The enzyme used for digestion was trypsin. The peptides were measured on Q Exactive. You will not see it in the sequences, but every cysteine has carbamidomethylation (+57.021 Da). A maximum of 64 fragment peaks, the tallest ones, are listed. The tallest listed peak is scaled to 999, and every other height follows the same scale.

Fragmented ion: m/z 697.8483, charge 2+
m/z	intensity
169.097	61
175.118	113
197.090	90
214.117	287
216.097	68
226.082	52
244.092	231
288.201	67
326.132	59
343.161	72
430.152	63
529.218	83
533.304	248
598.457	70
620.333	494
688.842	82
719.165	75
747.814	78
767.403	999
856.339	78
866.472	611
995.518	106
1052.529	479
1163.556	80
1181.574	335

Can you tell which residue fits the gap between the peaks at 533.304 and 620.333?
For a gap of 87.029, the match is serine (S), with residue mass 87.032.

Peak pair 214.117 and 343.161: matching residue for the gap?
The step is 129.044; glutamate (E) has residue mass 129.043 and matches it.

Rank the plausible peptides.
  VNEGEVFSGSITR, 0.99

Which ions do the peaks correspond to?
175.118 = y1, 197.090 = b2-NH3, 214.117 = b2, 216.097 = NE-CO internal, 226.082 = NE-H2O internal, 244.092 = NE internal, 326.132 = b3-NH3, 343.161 = b3, 430.152 = NEGE internal, 529.218 = b5, 533.304 = y5, 620.333 = y6, 688.842 = precursor-H2O++, 767.403 = y7, 866.472 = y8, 995.518 = y9, 1052.529 = y10, 1163.556 = y11-H2O, 1181.574 = y11

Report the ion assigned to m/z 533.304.
The signal at m/z 533.304 corresponds to y5, namely the last 5 residues (GSITR), charge 1+.

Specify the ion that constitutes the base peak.
m/z: 767.403 | Ion: y7 | Description: the last 7 residues (FSGSITR), charge 1+

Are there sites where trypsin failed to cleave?
Count: 0.